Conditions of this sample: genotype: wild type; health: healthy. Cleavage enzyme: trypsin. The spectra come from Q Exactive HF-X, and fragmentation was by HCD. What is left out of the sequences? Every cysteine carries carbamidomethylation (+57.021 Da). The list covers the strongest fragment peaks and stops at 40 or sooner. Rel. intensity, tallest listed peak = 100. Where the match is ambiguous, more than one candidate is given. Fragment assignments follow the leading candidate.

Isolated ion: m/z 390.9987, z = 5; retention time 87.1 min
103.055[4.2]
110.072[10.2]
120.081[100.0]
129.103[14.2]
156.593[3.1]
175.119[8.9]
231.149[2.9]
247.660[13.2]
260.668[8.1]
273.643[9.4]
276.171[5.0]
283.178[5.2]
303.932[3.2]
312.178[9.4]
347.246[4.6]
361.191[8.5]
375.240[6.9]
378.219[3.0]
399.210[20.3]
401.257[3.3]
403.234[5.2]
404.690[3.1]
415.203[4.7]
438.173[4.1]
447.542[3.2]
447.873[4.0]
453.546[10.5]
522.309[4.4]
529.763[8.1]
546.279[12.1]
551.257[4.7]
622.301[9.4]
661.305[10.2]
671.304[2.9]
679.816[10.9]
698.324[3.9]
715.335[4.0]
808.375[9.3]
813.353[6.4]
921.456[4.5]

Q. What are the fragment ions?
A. {"H immonium": 110.072, "F immonium": 120.081, "y2^2": 156.593, "y1": 175.119, "y4^2": 273.643, "b2": 276.171, "y2": 312.178, "a3": 347.246, "b3": 375.240, "y3": 399.210, "y6^2": 404.690, "y10^3": 415.203, "int(N[Deamidated]GQH)": 438.173, "y11^3": 453.546, "b4": 522.309, "y8^2": 529.763, "y4": 546.279, "y10^2": 622.301, "y5": 661.305, "y11-17^2": 671.304, "y11^2": 679.816, "y12^2": 715.335, "y6": 808.375, "y7": 921.456}

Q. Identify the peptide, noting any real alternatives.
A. {"FKVFAN[Deamidated]GQHLFDFSHR": "high, 98%"}

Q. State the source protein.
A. Galectin-4 (Lgals4, Q8K419), residues 288 to 303.

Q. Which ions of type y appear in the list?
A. y1, y2, y3, y4, y5, y6, y7, y8, y10, y11 and y12.

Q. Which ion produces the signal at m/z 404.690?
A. The signal at m/z 404.690 is annotated y6^2: the last 6 residues (FDFSHR), charge 2+.